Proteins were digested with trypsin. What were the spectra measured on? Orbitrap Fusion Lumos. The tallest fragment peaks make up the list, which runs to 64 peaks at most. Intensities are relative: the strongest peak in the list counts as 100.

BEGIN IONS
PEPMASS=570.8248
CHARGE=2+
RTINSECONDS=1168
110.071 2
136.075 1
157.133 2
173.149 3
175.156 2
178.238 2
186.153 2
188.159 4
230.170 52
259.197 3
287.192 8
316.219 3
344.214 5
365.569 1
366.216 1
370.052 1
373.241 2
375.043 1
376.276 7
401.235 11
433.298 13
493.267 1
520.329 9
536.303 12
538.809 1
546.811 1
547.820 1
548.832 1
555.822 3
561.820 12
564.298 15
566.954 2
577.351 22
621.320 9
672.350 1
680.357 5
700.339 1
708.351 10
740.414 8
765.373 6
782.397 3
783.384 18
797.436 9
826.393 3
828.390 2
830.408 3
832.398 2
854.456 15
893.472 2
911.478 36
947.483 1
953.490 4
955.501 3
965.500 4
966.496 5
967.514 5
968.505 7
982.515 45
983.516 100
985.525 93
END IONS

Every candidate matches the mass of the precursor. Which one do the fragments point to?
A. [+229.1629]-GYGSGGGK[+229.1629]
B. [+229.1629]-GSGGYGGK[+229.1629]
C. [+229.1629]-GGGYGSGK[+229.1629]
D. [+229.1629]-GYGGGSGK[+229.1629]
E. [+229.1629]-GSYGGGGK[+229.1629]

Answer: C

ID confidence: firm, 99%
Identified fragments:
ion	m/z
imm(Y)	136.075
tag ion	230.170
a1	259.197
b1	287.192
a2	316.219
b2	344.214
a3	373.241
y1	376.276
b3	401.235
y2	433.298
y3	520.329
a4	536.303
precursor-H2O^2	561.820
b4	564.298
y4	577.351
b5	621.320
a6	680.357
b6	708.351
y5	740.414
b7	765.373
y6	797.436
y7	854.456